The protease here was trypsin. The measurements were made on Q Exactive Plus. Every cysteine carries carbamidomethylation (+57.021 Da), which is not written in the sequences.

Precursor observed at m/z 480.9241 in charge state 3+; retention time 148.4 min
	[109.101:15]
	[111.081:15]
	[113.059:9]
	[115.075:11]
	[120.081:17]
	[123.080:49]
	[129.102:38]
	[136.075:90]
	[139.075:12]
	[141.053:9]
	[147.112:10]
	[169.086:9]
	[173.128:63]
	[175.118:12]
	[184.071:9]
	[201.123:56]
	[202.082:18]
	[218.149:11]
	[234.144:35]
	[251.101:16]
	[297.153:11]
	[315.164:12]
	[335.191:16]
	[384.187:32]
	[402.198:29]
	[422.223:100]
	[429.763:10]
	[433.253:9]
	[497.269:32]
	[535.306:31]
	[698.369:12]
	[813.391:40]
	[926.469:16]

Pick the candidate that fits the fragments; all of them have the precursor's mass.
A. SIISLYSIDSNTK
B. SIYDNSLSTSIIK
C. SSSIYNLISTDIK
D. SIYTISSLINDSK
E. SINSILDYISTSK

Best fit: E

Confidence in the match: very high, 99%
Peak assignments:
147.112  y(1)
234.144  y(2)
335.191  y(3)
422.223  y(4)
535.306  y(5)
698.369  y(6)
813.391  y(7)
926.469  y(8)
201.123  b(2)
315.164  b(3)
402.198  b(4)
129.102  y(1)-H2O
297.153  b(3)-H2O
384.187  b(4)-H2O
497.269  b(5)-H2O
173.128  a(2)
184.071  NS-H2O internal
202.082  NS internal
136.075  Y immonium